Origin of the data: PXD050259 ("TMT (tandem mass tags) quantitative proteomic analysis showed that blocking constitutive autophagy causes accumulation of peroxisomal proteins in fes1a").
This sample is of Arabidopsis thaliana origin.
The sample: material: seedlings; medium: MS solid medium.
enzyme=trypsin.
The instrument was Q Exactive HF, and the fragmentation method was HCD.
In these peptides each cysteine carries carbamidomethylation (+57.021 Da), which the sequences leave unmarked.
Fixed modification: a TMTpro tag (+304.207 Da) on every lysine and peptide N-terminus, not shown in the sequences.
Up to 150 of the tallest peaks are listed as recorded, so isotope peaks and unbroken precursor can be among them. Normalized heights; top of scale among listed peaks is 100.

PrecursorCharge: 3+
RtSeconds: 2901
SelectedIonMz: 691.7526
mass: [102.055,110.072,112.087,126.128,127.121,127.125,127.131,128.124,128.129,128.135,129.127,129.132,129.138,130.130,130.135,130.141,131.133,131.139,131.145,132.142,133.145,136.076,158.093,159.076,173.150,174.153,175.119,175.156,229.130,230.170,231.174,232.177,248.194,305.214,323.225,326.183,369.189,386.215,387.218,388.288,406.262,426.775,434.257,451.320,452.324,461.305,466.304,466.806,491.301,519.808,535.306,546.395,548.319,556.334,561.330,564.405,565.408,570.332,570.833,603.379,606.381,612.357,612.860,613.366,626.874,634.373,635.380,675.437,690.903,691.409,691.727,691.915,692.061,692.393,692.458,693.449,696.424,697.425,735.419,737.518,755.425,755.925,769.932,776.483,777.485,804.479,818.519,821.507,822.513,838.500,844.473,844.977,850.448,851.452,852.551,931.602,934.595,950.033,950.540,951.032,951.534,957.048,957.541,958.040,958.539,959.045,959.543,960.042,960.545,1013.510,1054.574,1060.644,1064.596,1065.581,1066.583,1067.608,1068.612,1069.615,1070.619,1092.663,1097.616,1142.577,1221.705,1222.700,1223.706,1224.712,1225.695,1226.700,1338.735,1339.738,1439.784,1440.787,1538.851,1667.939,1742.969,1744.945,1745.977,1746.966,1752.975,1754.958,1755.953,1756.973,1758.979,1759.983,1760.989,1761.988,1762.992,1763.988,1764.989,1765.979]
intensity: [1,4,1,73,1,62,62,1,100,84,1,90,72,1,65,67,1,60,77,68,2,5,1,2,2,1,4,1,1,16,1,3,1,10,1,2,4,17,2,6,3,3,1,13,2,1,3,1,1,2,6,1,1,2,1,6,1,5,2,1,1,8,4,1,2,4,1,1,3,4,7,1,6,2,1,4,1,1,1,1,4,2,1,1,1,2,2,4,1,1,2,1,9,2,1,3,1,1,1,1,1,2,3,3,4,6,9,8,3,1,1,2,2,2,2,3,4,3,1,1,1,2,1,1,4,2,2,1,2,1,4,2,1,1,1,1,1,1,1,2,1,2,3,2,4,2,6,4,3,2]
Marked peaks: y1 +K at 451.320, y2 +L at 564.405, y3 +E at 693.449, y4 +Q at 821.507, y5 +I at 934.595, y7 +GT at 1092.663, y8 +E at 1221.705, b1 +K at 737.518, b2 +D at 852.551, b2 2+ at 426.775, b3 2+ +E at 491.301, b4 2+ +G at 519.808, b5 2+ +T at 570.332, b6 2+ +I at 626.874, b8 2+ +QE at 755.425, y2-H2O at 546.395, y3-H2O at 675.437, y4-NH3 at 804.479, b5-H2O 2+ at 561.330, E immonium at 102.055, cleaved tag at 305.214, reporter at 126.128, reporter at 127.121, reporter at 127.125, reporter at 127.131, reporter at 128.124, reporter at 128.129, reporter at 128.135, reporter at 129.127, reporter at 129.132, reporter at 129.138, reporter at 130.130, reporter at 130.135, reporter at 130.141, reporter at 131.133, reporter at 131.139, reporter at 131.145, reporter at 132.142, reporter at 133.145, y1 isotope at 452.324, y2 isotope at 565.408, b5 2+ isotope at 570.833, b8 2+ isotope at 755.925, y4 isotope at 822.513, y8 isotope at 1222.700
Top hit: KDEGTIQELK
Assignment confidence: firm, 99%
Modifications: only the fixed ones
Molecular formula: C73[13C]21H160N16[15N]6O28
Monoisotopic mass: 2072.2299 Da
Precursor mass error: +2.9 ppm
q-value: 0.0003
Precursor neutral mass: 2072.236 Da
Order not fixed by the main ion series: none